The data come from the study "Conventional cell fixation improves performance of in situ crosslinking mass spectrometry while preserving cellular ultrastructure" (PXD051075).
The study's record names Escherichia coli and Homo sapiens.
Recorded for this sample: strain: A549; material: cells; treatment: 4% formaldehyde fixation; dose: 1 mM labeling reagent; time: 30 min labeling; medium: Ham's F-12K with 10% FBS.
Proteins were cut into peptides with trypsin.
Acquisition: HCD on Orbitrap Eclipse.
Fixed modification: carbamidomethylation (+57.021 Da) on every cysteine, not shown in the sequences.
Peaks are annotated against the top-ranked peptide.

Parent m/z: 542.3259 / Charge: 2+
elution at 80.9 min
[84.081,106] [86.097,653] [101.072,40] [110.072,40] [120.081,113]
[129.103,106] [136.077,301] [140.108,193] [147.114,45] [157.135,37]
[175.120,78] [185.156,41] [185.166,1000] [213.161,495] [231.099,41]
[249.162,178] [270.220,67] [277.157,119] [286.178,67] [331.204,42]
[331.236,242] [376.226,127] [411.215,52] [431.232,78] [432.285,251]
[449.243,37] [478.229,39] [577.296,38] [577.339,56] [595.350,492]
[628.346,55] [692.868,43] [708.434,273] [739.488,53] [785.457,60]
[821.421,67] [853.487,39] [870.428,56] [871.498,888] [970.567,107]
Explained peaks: y1 +K at 147.114; y2 +K(+56.03) at 331.236; y3 +T at 432.285; y4 +Y at 595.350; y5 +L at 708.434; y6 +Y at 871.498; y7 +V at 970.567; b2 +IV at 213.161; b3 +Y at 376.226; y1-H2O at 129.103; y4-H2O at 577.339; y6-H2O at 853.487; a2 at 185.166; int. YL-CO at 249.162; int. YL at 277.157; int. TK(+56.03) at 286.178; int. YTK(+56.03)-H2O at 431.232; int. YTK(+56.03) at 449.243; imm. K-NH3 at 84.081; imm. L/I at 86.097; imm. Y at 136.077
Likeliest peptide: IVYLYTK(+56.03)K [0.90]
Chemical formula: C54H86N10O13
Calculated mass: 1082.6376 Da
Source protein: Large ribosomal subunit protein eL34 (RPL34, P49207)
Species: Homo sapiens
Neutral mass: 1082.637 Da
Order not shown by the fragments: none